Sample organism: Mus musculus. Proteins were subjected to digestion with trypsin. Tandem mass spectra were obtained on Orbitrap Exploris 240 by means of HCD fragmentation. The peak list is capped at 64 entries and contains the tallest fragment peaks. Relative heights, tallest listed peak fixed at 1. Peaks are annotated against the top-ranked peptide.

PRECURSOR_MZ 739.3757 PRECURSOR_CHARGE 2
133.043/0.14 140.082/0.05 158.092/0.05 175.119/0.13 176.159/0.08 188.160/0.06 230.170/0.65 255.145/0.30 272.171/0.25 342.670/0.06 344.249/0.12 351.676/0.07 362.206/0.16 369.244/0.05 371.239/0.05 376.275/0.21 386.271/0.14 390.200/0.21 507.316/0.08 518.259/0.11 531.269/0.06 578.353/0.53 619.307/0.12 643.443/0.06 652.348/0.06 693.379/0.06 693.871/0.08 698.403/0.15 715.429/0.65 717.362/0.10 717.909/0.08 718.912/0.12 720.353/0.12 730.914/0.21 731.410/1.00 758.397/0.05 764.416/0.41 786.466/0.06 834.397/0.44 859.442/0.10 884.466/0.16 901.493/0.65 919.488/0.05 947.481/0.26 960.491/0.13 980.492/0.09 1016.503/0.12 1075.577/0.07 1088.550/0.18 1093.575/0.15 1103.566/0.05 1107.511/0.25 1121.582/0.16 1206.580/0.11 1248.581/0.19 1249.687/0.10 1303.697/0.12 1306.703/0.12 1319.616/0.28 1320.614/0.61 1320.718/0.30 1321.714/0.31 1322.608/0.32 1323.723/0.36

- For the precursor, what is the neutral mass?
  That works out to 1476.737 Da: (m/z − 1.00728) × 2.

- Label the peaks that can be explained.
  133.043 imm C(cam) | 158.092 y1-17 | 175.119 y1 | 230.170 tag ion | 255.145 y2-17 | 272.171 y2 | 362.206 a1 | 371.239 y3 | 390.200 b1 | 518.259 b2 | 531.269 y4 | 619.307 b3 | 720.353 b4 | 758.397 y6 | 834.397 b5 | 859.442 y7 | 919.488 a6 | 947.481 b6 | 960.491 y8 | 1088.550 y9 | 1107.511 b7 | 1206.580 b8

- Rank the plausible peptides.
  [TMT6plex]-C[Carbamidomethyl]QTTNIC[Carbamidomethyl]VPR (confidence 0.99)

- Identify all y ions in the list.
  y1, y2, y3, y4, y6, y7, y8 and y9.